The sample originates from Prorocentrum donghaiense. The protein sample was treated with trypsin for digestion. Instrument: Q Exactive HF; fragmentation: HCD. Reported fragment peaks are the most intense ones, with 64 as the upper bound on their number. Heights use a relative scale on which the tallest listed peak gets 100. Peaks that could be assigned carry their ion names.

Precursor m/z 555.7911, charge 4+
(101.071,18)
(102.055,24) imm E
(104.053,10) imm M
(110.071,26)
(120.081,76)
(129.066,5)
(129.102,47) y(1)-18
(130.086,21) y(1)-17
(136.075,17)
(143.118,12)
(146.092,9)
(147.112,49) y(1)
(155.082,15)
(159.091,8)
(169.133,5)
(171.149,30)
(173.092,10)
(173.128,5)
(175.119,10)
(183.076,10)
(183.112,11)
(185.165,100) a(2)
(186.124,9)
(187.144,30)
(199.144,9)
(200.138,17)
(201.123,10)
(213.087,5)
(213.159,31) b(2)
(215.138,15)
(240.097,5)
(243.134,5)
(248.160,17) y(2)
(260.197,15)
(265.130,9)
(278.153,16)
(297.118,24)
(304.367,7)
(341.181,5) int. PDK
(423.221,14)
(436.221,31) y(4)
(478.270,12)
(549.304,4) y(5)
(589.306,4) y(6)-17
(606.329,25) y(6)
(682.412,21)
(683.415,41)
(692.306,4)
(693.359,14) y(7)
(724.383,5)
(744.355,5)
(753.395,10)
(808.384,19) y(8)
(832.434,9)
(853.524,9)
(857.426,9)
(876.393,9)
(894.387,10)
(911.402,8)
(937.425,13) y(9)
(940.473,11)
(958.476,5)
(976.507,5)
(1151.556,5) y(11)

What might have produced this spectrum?
IVPDKTNSTITIEDSGIGMTK, firm, 99%

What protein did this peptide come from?
Histidine kinase/HSP90-like ATPase domain-containing protein (PCOR1329_LOCUS13902, A0ABN9QPX7, Prorocentrum cordatum), residues 65 to 85; it is shared, with other genes numbering 4.

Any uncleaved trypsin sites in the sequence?
Missed cleavage count: 1; located after K5.

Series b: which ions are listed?
b2.

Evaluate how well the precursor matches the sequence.
That is an error of -0.1 ppm, since the calculated m/z is 555.7912.